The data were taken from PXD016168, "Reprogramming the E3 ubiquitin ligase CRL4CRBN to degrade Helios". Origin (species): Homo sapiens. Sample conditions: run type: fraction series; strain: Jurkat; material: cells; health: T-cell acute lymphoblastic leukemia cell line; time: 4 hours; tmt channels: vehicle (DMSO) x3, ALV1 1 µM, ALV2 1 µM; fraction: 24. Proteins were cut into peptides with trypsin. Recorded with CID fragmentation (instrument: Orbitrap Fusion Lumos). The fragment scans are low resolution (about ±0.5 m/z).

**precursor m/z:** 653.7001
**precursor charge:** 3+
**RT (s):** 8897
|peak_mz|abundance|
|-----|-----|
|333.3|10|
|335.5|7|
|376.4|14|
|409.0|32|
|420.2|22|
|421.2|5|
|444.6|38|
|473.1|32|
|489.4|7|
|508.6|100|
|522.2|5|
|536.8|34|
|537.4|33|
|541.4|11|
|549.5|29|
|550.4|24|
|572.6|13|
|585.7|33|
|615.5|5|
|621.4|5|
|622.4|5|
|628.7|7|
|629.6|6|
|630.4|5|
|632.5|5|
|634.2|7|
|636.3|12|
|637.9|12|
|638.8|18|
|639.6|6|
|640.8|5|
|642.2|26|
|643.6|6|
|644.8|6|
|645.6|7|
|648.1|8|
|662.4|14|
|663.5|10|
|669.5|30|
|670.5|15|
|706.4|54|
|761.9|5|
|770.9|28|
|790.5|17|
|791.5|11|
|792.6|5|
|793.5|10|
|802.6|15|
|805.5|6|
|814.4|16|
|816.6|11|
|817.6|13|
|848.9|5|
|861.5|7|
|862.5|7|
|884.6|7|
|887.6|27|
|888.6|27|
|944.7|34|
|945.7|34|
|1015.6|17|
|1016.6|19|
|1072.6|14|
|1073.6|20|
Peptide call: (+229.16)-VVLQFAGPGAQLESSAR [0.99]
PTMs: a TMT 6/10/11-plex tag on the N-terminus
Intensity explained: 52%
Bond coverage: 11 of 16
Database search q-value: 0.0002
Protein's organism: Homo sapiens
Measured neutral mass: 1958.078 Da
Stretches of unproven order: V1-L3, P8-G9, S15-R17
Identified fragments:
- y10++, 508.6
- b6++, 444.6
- y11++, 536.8
- b7, 944.7
- b10++, 585.7
- b5++, 409.0
- b7++, 473.1
- b4, 669.5
- y5, 549.5
- b6, 887.6
- y4, 420.2
- y7, 790.5
- y10, 1015.6
- b4 iso1, 670.5
- y11, 1072.6
- y6, 662.4
- y12++, 572.6
- b3, 541.4
- b5, 816.6
- y7 iso1, 791.5
- y3, 333.3
- prec-H2O+++, 648.1
- y8, 861.5
- y4 iso1, 421.2